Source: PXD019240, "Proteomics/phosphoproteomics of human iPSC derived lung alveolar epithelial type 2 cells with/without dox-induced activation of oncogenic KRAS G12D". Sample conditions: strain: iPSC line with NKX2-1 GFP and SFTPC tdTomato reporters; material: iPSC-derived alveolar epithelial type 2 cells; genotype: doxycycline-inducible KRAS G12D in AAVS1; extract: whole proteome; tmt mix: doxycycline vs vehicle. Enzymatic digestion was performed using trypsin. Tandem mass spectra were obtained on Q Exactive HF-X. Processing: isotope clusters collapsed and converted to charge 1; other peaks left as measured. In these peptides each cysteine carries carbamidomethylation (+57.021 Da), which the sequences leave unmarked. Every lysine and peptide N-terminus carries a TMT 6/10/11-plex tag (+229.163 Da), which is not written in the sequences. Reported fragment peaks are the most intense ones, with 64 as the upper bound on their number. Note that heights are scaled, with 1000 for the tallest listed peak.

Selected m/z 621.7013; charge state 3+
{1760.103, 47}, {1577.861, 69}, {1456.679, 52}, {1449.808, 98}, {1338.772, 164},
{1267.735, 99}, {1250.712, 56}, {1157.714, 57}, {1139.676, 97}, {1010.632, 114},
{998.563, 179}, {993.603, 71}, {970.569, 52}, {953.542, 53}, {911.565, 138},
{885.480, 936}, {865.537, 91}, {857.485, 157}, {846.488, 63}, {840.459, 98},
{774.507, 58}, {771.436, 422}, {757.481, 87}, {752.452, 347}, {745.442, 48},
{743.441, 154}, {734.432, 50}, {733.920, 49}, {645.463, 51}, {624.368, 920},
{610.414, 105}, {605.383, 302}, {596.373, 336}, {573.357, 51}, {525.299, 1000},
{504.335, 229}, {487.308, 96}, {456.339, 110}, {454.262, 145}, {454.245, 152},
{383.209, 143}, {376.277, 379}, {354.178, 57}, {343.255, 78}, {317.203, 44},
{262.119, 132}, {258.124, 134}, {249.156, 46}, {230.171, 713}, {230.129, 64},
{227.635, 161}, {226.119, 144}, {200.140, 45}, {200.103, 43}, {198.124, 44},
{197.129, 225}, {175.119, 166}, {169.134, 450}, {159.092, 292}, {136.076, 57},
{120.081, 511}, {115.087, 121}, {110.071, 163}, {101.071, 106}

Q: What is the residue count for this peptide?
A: Length: 12 residues.

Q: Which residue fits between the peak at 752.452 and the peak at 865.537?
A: Gap: 113.085 | Match: leucine or isoleucine (L/I) | Residue mass: 113.084

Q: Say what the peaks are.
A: immonium Q at 101.071, immonium H at 110.071, immonium F at 120.081, b2++ at 227.635, cleaved tag at 230.171, int(FN) at 262.119, b1 at 317.203, y1 at 376.277, b2 at 454.262, y2-NH3 at 487.308, y2 at 504.335, b3 at 525.299, a4 at 596.373, y3 at 605.383, b4 at 624.368, a5 at 743.441, y4 at 752.452, b5 at 771.436, a6 at 857.485, y5 at 865.537, b6 at 885.480, a7 at 970.569, b7 at 998.563

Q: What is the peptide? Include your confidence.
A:
#1 SHAVFNIIFTQK	0.99

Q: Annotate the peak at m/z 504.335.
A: The signal at m/z 504.335 corresponds to y2, namely the last 2 residues (QK), charge 1+.

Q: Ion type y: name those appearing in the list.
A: y1, y2, y3, y4 and y5.